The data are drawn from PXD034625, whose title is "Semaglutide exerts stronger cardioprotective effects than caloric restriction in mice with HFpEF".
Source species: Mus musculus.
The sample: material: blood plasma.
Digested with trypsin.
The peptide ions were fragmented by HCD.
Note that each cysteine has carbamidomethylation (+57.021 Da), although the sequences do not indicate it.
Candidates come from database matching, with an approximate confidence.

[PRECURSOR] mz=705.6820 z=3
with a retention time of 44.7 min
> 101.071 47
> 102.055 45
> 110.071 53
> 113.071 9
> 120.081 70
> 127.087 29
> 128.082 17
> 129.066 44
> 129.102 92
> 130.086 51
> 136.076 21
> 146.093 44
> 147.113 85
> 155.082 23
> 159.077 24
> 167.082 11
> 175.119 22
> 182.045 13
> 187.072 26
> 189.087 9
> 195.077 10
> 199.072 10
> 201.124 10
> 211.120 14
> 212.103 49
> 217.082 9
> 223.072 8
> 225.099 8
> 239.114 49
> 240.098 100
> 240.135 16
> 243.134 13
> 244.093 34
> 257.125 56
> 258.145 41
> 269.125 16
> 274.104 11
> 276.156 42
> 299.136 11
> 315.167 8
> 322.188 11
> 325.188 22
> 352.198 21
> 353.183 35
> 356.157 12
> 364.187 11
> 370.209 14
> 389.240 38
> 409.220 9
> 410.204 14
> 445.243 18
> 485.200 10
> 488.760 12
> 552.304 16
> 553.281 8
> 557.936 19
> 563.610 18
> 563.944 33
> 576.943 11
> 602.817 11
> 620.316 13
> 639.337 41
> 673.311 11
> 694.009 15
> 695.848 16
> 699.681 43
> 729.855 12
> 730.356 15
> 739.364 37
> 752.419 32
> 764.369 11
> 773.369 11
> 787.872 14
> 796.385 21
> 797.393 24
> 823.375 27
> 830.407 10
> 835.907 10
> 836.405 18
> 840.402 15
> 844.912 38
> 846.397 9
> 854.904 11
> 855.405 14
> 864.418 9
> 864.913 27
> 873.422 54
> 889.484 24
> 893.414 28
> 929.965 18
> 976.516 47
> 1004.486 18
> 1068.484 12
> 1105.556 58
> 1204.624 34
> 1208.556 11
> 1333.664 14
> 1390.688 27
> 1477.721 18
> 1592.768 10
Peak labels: -
Top hit: no confident match
Measured neutral mass: 2114.024 Da